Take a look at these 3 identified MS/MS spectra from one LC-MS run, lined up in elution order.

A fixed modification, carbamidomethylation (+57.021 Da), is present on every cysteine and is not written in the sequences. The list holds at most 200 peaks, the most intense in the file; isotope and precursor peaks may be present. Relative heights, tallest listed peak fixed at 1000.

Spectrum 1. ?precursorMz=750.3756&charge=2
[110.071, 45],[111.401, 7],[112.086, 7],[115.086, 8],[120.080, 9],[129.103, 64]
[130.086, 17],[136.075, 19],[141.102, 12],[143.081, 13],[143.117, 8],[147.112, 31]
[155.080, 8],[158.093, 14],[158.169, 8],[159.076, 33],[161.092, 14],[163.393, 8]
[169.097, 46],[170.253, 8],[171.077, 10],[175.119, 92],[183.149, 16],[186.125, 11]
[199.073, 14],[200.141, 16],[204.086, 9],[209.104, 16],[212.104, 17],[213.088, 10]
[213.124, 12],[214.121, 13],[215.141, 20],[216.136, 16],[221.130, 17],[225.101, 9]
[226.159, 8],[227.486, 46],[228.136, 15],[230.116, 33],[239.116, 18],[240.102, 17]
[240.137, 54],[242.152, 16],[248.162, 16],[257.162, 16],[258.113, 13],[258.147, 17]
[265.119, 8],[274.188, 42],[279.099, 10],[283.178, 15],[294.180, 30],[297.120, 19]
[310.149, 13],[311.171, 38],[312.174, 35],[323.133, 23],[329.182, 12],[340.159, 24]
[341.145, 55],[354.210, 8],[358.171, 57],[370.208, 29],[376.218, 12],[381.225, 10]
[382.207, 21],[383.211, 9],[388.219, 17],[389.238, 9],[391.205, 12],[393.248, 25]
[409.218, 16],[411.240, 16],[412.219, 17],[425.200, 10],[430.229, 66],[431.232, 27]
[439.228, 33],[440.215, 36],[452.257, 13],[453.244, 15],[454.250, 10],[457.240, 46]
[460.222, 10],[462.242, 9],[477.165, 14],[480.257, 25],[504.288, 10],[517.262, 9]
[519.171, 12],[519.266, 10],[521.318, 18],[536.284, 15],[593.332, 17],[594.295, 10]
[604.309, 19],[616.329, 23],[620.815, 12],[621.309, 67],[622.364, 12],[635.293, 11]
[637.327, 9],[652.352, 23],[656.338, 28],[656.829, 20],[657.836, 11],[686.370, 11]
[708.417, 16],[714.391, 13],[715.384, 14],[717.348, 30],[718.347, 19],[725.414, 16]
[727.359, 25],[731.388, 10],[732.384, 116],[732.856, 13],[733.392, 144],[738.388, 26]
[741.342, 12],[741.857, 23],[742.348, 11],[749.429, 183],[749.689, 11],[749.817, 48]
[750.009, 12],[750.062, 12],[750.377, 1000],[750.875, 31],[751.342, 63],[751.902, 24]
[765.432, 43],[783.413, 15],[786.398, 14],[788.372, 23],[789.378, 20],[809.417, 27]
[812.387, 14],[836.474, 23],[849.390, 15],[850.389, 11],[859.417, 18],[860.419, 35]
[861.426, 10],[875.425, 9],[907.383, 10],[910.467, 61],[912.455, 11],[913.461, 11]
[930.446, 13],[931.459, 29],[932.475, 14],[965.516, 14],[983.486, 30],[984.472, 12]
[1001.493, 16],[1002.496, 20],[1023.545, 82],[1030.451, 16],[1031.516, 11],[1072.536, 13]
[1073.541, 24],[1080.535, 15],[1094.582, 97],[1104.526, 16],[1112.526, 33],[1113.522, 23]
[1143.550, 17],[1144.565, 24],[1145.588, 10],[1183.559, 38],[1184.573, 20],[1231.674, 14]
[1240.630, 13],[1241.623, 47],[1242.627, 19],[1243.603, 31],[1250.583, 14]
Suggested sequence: TSKAEAEMLYQTK
Probability: 0.90
Mods: none
Precursor neutral mass: 1498.737 Da
Marked peaks: 129.103: y1-18 | 130.086: y1-17 | 136.075: immonium Y | 147.112: y1 | 161.092: a2 | 171.077: b2-18 | 248.162: y2 | 370.208: b4-18 | 376.218: y3 | 388.219: b4 | 517.262: b5 | 656.338: y11(2+) | 717.348: b7 | 718.347: b7 iso1 | 741.857: parent-17(2+) | 750.377: parent(2+) | 750.875: parent(2+) iso1 | 783.413: y6 | 912.455: y7 | 913.461: y7 iso1 | 983.486: y8 | 1112.526: y9 | 1113.522: y9 iso1 | 1183.559: y10 | 1184.573: y10 iso1
Probable second peptide in the scan: QEYDEAGPSIVHR, charge 2, m/z 750.86; its peaks: 175.119: y1 | 708.417: y6 | 765.432: y7 | 836.474: y8 | 965.516: y9 | 1243.603: y11

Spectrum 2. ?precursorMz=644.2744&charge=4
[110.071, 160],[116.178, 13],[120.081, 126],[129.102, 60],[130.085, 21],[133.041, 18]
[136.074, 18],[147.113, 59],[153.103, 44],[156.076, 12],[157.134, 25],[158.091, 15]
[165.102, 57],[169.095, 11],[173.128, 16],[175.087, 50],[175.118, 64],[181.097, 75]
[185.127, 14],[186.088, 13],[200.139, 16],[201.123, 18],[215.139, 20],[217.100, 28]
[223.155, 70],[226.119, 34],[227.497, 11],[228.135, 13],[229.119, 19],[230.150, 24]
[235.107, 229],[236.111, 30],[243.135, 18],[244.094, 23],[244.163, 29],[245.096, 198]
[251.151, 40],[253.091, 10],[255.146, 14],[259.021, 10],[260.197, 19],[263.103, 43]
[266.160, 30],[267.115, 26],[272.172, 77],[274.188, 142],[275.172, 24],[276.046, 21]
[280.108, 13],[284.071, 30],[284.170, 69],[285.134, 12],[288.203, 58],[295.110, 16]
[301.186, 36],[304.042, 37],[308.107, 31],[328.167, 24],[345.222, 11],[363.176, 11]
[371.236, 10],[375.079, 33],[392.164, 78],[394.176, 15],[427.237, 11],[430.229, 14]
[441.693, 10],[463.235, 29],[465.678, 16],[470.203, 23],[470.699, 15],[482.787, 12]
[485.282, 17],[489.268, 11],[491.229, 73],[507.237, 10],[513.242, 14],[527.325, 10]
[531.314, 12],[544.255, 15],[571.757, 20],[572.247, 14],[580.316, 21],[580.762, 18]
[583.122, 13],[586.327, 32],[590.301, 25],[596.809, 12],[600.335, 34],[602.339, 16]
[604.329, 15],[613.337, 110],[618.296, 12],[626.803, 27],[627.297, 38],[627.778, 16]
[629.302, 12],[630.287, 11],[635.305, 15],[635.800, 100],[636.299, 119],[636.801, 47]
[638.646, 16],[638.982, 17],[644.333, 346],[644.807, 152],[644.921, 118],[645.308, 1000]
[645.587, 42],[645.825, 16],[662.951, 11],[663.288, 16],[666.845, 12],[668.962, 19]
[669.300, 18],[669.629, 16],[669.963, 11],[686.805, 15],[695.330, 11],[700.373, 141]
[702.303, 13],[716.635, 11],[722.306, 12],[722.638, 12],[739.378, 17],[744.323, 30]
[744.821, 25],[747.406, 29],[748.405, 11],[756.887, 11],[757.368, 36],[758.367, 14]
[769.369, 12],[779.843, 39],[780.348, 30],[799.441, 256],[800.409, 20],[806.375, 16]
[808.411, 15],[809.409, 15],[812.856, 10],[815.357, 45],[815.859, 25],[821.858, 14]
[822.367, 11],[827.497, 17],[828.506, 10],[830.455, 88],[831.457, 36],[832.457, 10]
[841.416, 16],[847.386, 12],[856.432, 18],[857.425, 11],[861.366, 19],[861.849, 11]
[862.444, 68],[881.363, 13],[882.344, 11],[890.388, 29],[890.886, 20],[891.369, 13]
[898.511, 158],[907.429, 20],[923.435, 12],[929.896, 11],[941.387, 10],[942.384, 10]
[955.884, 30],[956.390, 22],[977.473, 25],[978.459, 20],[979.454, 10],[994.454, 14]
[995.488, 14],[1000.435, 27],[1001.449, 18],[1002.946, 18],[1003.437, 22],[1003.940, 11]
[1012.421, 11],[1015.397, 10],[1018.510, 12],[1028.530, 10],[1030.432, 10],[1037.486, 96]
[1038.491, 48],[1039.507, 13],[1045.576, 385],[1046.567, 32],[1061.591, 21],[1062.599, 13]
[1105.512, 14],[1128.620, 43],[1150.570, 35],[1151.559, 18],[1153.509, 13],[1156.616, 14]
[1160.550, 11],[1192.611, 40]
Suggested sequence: DFFCPQHSECICHVCVVDHK
Probability: 0.90
Mods: only the fixed ones
Precursor neutral mass: 2573.068 Da
Marked peaks: 110.071: immonium H | 120.081: immonium F | 129.102: y1-18 | 130.085: y1-17 | 133.041: immonium C(cam) | 147.113: y1 | 235.107: a2 | 236.111: a2 iso1 | 245.096: b2-18 | 263.103: b2 | 266.160: y2-18 | 284.170: y2 | 363.176: internal-PQH | 392.164: b3-18 | 580.316: y5-17 | 668.962: y16(3+) | 669.300: y16(3+) iso1 | 669.629: y16(3+) iso2 | 669.963: y16(3+) iso3 | 722.306: y17(3+) | 722.638: y17(3+) iso1 | 757.368: y6 | 758.367: y6 iso1 | 812.856: y13-18(2+) | 821.858: y13(2+) | 822.367: y13(2+) iso1 | 856.432: y7 | 890.388: y14(2+) | 890.886: y14(2+) iso1 | 1002.946: y16(2+) | 1153.509: y9

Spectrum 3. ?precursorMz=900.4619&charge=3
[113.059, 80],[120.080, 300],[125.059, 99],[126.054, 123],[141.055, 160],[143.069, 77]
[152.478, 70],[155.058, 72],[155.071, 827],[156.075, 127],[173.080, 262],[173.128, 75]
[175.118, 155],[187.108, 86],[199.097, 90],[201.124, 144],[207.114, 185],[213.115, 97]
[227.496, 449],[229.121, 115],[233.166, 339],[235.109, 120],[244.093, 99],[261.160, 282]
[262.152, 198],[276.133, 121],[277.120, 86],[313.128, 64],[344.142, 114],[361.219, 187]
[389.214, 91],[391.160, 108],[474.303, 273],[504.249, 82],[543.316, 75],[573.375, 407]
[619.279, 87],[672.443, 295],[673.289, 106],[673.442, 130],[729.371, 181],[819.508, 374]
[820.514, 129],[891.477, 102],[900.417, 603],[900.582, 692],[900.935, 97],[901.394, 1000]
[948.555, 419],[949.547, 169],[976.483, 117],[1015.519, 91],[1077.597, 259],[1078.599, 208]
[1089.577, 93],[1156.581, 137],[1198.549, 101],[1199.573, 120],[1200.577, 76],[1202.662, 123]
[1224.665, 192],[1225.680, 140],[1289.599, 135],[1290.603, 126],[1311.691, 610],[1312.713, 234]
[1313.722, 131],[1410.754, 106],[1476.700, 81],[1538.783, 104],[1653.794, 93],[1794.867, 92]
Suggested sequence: IFQDLDADKDGAVSFEEFVVLVSR
Probability: 0.99
Mods: none
Precursor neutral mass: 2698.364 Da
Marked peaks: 120.080: immonium F | 175.118: y1 | 187.108: internal-VS | 201.124: internal-DL-28 | 207.114: internal-SF-28 | 229.121: internal-DL | 233.166: a2 | 235.109: internal-SF | 244.093: internal-QD | 261.160: b2 | 262.152: y2 | 276.133: internal-FQ | 277.120: internal-FE | 361.219: y3 | 389.214: b3 | 391.160: internal-FQD | 474.303: y4 | 504.249: b4 | 573.375: y5 | 672.443: y6 | 673.442: y6 iso1 | 819.508: y7 | 820.514: y7 iso1 | 891.477: y16(2+) | 948.555: y8 | 1077.597: y9 | 1078.599: y9 iso1 | 1089.577: y20-18(2+) | 1224.665: y10 | 1289.599: b12 | 1290.603: b12 iso1 | 1311.691: y11 | 1410.754: y12

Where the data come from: Organism of origin: Bos taurus. The enzyme used for digestion was trypsin. For these measurements the instrument was Q Exactive HF and fragmentation was done by HCD.